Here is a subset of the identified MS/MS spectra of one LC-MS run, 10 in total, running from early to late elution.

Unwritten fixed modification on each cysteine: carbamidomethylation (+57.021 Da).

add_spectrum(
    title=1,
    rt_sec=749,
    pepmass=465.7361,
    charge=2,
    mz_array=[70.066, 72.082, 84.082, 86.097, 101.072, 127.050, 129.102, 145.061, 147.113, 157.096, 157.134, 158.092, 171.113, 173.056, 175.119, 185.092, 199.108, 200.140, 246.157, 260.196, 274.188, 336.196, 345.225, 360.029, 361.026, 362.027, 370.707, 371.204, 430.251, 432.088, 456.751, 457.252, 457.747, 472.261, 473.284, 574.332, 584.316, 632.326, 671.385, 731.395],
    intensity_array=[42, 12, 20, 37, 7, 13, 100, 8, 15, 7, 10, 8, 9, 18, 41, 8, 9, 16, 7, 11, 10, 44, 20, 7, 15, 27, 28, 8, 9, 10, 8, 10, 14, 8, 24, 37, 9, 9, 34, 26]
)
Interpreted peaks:
70.066 P immonium
72.082 V immonium
101.072 Q immonium
145.061 a2
157.096 int SP-CO
158.092 y1-NH3
171.113 int AV
173.056 b2
175.119 y1
185.092 int SP
199.108 int PT
274.188 y2
336.196 y6++
345.225 y3
370.707 y7-H2O++
473.284 y4
574.332 y5
671.385 y6
Matches:
1. GDSPTQAVR 99%
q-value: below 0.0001
Species: Frankia alni

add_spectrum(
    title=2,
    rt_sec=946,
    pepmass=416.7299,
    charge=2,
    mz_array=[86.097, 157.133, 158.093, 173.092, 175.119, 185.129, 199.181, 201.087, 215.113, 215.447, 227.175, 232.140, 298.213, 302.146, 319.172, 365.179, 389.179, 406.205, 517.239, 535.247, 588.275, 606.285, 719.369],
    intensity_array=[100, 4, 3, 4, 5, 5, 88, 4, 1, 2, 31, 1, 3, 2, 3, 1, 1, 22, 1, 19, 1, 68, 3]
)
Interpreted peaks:
86.097 L/I immonium
157.133 int LA-CO
158.093 y1-NH3
173.092 int AE-CO
175.119 y1
185.129 int LA
199.181 a2
201.087 int AE
215.113 y2-NH3
227.175 b2
232.140 y2
298.213 b3
302.146 y3-NH3
319.172 y3
389.179 y4-NH3
406.205 y4
517.239 y5-H2O
535.247 y5
588.275 y6-H2O
606.285 y6
719.369 y7
Matches:
1. LLAESSGR 99%
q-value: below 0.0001
Species: Frankia alni

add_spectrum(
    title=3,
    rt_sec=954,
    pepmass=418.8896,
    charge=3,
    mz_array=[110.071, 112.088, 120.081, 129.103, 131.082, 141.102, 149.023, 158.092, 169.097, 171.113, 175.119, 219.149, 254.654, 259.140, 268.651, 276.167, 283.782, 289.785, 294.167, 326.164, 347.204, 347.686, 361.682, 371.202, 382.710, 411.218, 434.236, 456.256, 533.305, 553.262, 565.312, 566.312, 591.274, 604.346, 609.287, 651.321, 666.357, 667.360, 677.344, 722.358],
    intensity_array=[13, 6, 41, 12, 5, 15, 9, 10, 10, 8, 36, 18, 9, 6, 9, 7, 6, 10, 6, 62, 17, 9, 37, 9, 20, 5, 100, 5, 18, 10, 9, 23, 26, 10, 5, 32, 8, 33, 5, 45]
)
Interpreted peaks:
110.071 H immonium
112.088 R-NH3 immonium
158.092 y1-NH3
171.113 int AV
175.119 y1
259.140 y2-NH3
268.651 b4++
276.167 y2
294.167 b2
326.164 b5++
347.204 y3
361.682 b6++
411.218 b7++
434.236 y4
533.305 y5
604.346 y6
651.321 b5
722.358 b6
Matches:
1. HRLEDAVSATR 99%
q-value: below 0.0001
Species: Frankia alni

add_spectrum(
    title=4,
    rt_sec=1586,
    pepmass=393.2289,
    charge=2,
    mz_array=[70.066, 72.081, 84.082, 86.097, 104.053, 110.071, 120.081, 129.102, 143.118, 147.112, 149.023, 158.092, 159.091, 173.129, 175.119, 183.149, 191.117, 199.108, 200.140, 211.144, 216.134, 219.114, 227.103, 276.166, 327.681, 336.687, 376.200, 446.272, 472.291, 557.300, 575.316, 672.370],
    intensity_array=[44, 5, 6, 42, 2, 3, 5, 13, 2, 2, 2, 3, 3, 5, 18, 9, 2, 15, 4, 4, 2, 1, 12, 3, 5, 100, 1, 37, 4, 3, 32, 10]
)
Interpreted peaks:
70.066 P immonium
86.097 L/I immonium
158.092 y1-NH3
175.119 y1
183.149 a2
199.108 int PE-CO
211.144 b2
227.103 int PE
276.166 y2
327.681 y6-H2O++
336.687 y6++
446.272 y4
557.300 y5-H2O
575.316 y5
672.370 y6
Matches:
1. LPEGLTR 99%
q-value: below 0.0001
Species: Frankia alni

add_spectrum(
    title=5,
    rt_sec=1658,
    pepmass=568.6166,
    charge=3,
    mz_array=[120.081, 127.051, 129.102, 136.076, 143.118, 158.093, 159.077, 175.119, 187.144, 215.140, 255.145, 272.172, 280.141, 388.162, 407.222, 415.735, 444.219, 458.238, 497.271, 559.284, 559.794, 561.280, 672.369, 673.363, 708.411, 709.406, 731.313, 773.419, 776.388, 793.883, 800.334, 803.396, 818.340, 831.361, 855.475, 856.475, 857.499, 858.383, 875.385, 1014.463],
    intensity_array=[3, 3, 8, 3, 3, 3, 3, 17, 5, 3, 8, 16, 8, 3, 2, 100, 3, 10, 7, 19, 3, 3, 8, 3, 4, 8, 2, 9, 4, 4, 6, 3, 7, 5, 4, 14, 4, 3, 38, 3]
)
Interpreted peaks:
136.076 Y immonium
158.093 y1-NH3
175.119 y1
255.145 y2-NH3
272.172 y2
280.141 y5++
388.162 b3
458.238 y4
559.284 y5
672.369 y6
731.313 b8
773.419 y7
800.334 b9-H2O
818.340 b9
1014.463 b11-H2O
Matches:
1. SYHGATGGSITLTGEPR 99%
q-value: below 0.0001
Species: Frankia alni

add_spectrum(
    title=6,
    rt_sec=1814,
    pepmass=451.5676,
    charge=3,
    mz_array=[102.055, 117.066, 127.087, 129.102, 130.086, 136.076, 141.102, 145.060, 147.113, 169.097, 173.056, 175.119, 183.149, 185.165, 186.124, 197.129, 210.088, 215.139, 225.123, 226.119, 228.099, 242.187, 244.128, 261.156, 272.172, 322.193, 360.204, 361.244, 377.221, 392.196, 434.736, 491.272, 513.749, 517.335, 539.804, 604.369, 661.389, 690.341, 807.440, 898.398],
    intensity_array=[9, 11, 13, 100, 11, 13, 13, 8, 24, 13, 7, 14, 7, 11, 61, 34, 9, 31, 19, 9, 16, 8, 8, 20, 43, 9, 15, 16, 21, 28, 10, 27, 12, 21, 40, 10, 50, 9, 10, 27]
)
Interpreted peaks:
102.055 E immonium
129.102 y1-H2O
130.086 y1-NH3
136.076 Y immonium
147.113 y1
186.124 a2
244.128 y2-NH3
261.156 y2
392.196 y3
513.749 y8++
898.398 y7
Matches:
1. NVLKYDEVMNK 99%
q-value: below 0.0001
Species: Frankia alni
Probably mixed in: ELGSGVTLK, 2+, precursor 452.26. Ions: y3 361.244, y5 517.335, y6 604.369, y7 661.389

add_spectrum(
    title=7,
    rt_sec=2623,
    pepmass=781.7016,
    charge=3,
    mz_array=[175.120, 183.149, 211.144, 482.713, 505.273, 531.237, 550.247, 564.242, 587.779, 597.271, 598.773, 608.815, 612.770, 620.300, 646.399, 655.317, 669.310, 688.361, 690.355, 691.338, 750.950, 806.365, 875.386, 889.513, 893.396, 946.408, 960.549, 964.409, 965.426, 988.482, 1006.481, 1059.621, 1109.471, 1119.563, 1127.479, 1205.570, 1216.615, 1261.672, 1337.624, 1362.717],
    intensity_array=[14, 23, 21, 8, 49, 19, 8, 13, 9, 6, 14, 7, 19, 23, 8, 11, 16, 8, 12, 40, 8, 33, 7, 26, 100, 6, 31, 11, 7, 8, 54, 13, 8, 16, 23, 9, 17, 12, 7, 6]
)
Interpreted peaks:
175.120 y1
183.149 int PL-CO
211.144 int PL
482.713 b8++
505.273 y5
564.242 b9++
597.271 b5-H2O
608.815 y12++
612.770 b10++
620.300 y6
669.310 b11++
691.338 y7
806.365 y8
875.386 y9-H2O
893.396 y9
946.408 b8-H2O
964.409 b8
1006.481 y10
1109.471 b9-H2O
1119.563 y11
1127.479 b9
1216.615 y12
1337.624 b11
Matches:
1. FSDKHSFDYPLLSDADGSVSR 99%
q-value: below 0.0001
Species: Frankia alni

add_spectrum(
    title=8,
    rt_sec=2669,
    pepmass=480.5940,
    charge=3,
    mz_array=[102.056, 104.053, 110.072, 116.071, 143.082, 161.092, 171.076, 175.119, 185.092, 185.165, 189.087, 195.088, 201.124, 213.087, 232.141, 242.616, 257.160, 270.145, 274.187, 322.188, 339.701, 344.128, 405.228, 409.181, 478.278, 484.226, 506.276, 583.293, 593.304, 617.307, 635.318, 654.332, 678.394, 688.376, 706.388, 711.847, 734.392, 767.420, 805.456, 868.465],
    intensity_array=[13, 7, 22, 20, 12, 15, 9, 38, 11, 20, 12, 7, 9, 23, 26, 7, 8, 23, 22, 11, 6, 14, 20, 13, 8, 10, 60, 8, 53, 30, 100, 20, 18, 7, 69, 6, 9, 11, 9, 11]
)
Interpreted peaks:
102.056 E immonium
104.053 M immonium
110.072 H immonium
175.119 y1
195.088 int HG
257.160 y2-NH3
274.187 y2
322.188 b3
405.228 y3
409.181 int HGVD
478.278 b5
506.276 y4
593.304 b6
617.307 y5-H2O
635.318 y5
678.394 a7
688.376 b7-H2O
706.388 b7
734.392 y6
805.456 b8
Matches:
1. LAHGVDLVETMVR 99%
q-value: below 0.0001
Species: Frankia alni

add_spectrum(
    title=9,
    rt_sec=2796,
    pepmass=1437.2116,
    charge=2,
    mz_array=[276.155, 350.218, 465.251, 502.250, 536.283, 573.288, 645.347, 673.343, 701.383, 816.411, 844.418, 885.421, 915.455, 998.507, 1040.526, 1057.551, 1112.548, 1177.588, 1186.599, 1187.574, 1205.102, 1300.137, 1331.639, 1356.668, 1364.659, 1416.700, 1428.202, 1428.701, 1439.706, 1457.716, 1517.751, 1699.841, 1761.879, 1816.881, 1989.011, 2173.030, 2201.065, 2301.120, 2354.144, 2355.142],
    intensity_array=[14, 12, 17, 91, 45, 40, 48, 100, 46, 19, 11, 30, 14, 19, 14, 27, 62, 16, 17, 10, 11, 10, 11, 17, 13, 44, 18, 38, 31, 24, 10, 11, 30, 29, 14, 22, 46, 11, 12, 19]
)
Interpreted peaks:
276.155 y2
350.218 b3
465.251 b4
502.250 y4
536.283 b5
573.288 y5
645.347 a6
673.343 b6
701.383 y6
816.411 y7
885.421 b8
998.507 b9
1040.526 y9-NH3
1057.551 y9
1112.548 b10
1177.588 b21-H2O++
1186.599 b21++
1205.102 y21++
1356.668 b12
1416.700 y12
1428.202 prec-H2O++
1428.701 prec-NH3++
1439.706 b13-H2O
1457.716 b13
1517.751 y13
1761.879 y15
1816.881 b16
1989.011 y17
2173.030 b19
2201.065 y19
2301.120 b20
2354.144 b21-H2O
2355.142 b21-NH3
Matches:
1. VLHDAHPDLNPFTPFDQIDKAPEEK 99%
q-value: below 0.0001
Species: Frankia alni

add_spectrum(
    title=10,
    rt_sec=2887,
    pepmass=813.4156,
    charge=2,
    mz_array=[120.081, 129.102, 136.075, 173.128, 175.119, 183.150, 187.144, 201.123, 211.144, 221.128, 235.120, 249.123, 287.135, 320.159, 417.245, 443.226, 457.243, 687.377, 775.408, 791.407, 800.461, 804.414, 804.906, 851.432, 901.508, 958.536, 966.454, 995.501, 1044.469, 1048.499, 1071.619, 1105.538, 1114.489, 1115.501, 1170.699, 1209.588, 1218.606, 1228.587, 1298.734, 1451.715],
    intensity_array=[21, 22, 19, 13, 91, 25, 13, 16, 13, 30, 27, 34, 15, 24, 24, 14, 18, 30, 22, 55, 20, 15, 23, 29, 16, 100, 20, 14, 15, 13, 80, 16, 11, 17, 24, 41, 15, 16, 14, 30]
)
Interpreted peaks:
120.081 F immonium
136.075 Y immonium
175.119 y1
221.128 a2
249.123 b2
287.135 y2-NH3
320.159 b3
417.245 y3
775.408 b7
804.414 prec-H2O++
804.906 prec-NH3++
851.432 y7
966.454 y8
1209.588 b11
1218.606 y10-NH3
1451.715 b13
Matches:
1. TFAALRDYAAEIER 90%
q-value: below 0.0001
Species: Frankia alni

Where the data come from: The sample was obtained from Frankia alni ACN14a. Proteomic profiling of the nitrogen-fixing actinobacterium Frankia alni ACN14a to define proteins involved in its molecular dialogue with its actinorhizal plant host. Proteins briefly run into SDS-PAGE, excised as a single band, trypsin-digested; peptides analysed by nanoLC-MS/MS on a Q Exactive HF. The sample: strain: ACN14a. For digestion, trypsin was used.